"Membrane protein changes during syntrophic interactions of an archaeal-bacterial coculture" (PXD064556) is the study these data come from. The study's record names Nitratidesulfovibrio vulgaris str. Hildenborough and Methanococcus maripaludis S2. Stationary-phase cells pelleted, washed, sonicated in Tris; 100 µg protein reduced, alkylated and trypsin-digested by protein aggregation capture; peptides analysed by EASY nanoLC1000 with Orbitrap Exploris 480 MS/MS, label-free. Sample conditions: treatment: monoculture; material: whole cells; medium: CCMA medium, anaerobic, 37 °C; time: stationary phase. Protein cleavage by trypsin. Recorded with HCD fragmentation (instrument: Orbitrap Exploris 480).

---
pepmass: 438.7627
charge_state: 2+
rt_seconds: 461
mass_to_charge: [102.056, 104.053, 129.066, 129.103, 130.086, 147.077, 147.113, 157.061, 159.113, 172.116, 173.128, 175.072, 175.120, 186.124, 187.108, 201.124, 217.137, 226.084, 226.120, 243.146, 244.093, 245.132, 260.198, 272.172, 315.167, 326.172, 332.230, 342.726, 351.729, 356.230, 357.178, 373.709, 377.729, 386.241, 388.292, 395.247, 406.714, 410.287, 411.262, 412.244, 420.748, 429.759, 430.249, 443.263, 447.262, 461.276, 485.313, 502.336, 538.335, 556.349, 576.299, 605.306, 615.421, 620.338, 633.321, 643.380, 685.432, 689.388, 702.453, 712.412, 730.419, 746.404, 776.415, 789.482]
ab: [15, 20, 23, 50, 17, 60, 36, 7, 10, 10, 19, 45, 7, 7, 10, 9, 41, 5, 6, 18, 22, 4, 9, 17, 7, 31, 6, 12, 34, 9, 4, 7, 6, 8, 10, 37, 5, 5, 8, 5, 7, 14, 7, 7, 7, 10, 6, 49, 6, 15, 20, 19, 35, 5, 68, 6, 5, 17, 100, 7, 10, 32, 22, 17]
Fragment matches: y1 147.113, y2 260.198, y3 388.292, y4 502.336, y5 615.421, y6 702.453, y6++ 351.729, y7 789.482, y7++ 395.247, b2 175.072, b7 730.419, y1-H2O 129.103, y1-NH3 130.086, y4-NH3 485.313, y6-NH3 685.432, y6-H2O++ 342.726, y7-H2O++ 386.241, b2-H2O 157.061, b3-H2O 244.093, b4-H2O 357.178, a2 147.077, prec-H2O++ 429.759, prec-NH3++ 430.249, SI-CO internal 173.128, SI internal 201.124, NK internal 243.146, SIN internal 315.167, INK internal 356.230, SINK internal 443.263
Top candidate: SSSINKLK [secure, 99%]
Mods: none; Calculated monoisotopic mass: 875.5076 Da; Precursor error: +3.7 ppm; Intensity explained: 58%; From protein: Malate dehydrogenase (mdh, Q6LZI3); Neutral mass: 875.511 Da
Probable co-eluting peptide: VSIDGKEK/2 at m/z 438.25, with b2 187.108, y4 461.276, y5 576.299, y6 689.388, y7 776.415